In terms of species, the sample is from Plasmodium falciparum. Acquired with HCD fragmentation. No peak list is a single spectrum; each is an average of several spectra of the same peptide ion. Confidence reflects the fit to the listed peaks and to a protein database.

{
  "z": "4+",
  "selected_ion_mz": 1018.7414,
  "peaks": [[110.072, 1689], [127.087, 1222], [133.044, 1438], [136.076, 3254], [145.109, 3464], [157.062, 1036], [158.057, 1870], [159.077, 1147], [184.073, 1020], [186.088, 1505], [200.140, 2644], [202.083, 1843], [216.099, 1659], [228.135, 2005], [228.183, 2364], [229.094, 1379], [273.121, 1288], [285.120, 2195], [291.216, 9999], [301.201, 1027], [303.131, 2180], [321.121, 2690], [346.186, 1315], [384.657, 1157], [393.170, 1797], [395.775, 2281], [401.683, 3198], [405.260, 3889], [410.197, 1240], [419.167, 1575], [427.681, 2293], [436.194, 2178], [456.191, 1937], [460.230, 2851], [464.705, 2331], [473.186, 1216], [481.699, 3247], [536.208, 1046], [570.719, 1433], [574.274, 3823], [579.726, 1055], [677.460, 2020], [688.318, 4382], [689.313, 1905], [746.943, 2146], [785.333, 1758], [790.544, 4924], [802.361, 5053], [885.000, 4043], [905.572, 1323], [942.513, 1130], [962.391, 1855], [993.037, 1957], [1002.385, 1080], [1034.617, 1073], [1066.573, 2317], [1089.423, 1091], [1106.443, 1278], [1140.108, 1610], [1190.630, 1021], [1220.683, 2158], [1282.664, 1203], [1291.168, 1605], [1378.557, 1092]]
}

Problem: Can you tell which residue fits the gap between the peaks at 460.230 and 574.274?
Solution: Gap 114.044: asparagine (N), residue mass 114.043.

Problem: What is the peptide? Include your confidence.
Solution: (itraq4)-SNNNNNC(cam)GSSANISNTFFTDFEK(itraq4)GEEDLK(itraq4)NK(itraq4) (confident, 99%)

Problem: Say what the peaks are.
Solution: [(291.216, "y1"), (802.361, "b6"), (790.544, "y4"), (688.318, "b5"), (885.000, "y11^2"), (405.260, "y2"), (574.274, "b4"), (145.109, "whole tag"), (460.230, "b3"), (200.140, "internal NI-CO"), (1066.573, "y14^2"), (395.775, "y4^2"), (285.120, "internal SNT-H2O"), (303.131, "internal SNT"), (1220.683, "y8"), (746.943, "y9^2"), (677.460, "y3"), (228.135, "internal NI"), (993.037, "y13^2"), (689.313, "b5 13C"), (962.391, "b7"), (202.083, "internal SN"), (785.333, "b6-NH3"), (216.099, "internal NT"), (1140.108, "y15^2"), (1291.168, "y18^2"), (186.088, "internal AN"), (133.044, "imm. C(cam)"), (229.094, "internal NN"), (905.572, "y5"), (346.186, "b2"), (273.121, "internal SAN"), (1106.443, "b9"), (1282.664, "y18-NH3^2"), (159.077, "internal SA"), (942.513, "y12^2"), (1378.557, "b12"), (1089.423, "b9-NH3"), (1002.385, "b8-NH3"), (1034.617, "y6"), (1190.630, "y16^2"), (184.073, "internal SN-H2O")]

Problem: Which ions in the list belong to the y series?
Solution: y1, y2, y3, y4, y5, y6, y8, y9, y11, y12, y13, y14, y15, y16 and y18.

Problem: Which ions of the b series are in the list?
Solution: b2, b3, b4, b5, b6, b7, b9 and b12.